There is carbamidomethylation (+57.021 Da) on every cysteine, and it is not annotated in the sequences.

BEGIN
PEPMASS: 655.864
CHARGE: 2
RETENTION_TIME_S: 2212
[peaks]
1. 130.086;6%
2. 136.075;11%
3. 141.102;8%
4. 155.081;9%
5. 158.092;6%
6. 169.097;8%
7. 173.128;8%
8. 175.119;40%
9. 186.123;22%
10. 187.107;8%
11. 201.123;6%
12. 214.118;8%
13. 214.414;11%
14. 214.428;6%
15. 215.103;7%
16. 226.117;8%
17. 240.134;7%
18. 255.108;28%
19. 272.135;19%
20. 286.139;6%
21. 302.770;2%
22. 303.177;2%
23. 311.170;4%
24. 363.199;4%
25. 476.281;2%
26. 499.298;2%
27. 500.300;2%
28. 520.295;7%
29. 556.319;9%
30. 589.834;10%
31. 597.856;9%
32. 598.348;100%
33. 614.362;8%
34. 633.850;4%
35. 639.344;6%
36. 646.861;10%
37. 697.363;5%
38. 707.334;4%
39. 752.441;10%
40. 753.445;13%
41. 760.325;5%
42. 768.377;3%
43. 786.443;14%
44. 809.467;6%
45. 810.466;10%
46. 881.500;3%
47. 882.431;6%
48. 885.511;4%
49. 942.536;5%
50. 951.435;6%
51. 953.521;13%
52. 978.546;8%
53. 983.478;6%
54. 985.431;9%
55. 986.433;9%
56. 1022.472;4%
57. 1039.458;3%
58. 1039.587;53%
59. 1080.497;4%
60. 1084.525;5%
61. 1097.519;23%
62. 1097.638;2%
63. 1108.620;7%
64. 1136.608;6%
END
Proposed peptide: DRPGVTAPLASAR
Posterior probability: 0.99
Modifications: none; Matched intensity: 54%; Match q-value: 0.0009; Neutral mass: 1309.713 Da; Stretches of unproven order: T6-A7, P8-A12
Interpreted peaks: 141.102 is int(AP-CO) | 155.081 is int(PG) | 158.092 is y(1)-NH3 | 169.097 is int(AP) | 173.128 is int(VT-CO) | 175.119 is y(1) | 201.123 is int(VT) | 255.108 is b(2)-NH3 | 272.135 is b(2) | 499.298 is y(5)-H2O | 520.295 is y(11)(2+) | 589.834 is y(12)-NH3(2+) | 598.348 is y(12)(2+) | 614.362 is y(6) | 646.861 is precursor-H2O(2+) | 697.363 is b(7) | 786.443 is y(8) | 885.511 is y(9) | 942.536 is y(10) | 1039.587 is y(11) | 1136.608 is b(12)
Looks chimeric with: SGDRGETGPAGPAGPVGPVGAR (3+, m/z 654.67): 303.177 is y(3) | 556.319 is y(6) | 752.441 is y(8) | 760.325 is b(8) | 809.467 is y(9) | 985.431 is b(11)

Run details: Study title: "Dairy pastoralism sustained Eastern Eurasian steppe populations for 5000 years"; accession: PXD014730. Experimental condition: organism: Homo sapiens (ancient); material: dental calculus; extract: demineralized, SP3 protein extraction. Peptides were generated by digestion with trypsin. Instrument for these spectra: Q Exactive.